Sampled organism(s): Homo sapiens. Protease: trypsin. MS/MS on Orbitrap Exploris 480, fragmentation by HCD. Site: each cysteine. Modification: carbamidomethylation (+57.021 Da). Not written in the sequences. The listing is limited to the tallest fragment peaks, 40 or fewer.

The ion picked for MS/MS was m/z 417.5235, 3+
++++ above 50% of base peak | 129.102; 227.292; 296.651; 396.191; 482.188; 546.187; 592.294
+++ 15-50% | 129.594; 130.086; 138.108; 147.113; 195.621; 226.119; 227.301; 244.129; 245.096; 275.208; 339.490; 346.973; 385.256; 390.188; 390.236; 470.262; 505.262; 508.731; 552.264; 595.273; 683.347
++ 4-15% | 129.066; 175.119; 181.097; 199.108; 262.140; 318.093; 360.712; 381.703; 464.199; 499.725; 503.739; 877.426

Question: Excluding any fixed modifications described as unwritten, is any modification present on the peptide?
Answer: Yes. Mods: oxidation on M1.

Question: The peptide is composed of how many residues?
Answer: Its length is 11 residues.

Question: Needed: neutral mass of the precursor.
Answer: It is 1249.549 Da, since (m/z − 1.00728) × 3 gives that value.

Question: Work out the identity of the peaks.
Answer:
y1+ +K 147.113
y2+ +K 275.208
y2++ 138.108
y3+ +D 390.236
y3++ 195.621
y4+ +D 505.262
y5+ +S 592.294
y5++ 296.651
y7++ +GL 381.703
y8+ +D 877.426
y9++ +E 503.739
y10++ +P 552.264
b2+ +M(ox)P 245.096
b5+ +EDG 546.187
y1-H2O+ 129.102
y1-NH3+ 130.086
y2-NH3++ 129.594
y4-H2O++ 244.129
b2-CH4SO+ 181.097
b5-CH4SO+ 482.188
b6-CH4SO+ 595.273
prec-CH4SO+++ 396.191
internal SDD 318.093

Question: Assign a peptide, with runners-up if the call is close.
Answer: M(ox)PEDGLSDDKK
Est. probability: 98%
Also possible: none

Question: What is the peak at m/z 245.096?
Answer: The peak at m/z 245.096 is the ion b2+, which here means the first 2 residues (MP), charge 1+.

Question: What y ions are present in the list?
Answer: y1, y2, y3, y4, y5, y7, y8, y9 and y10.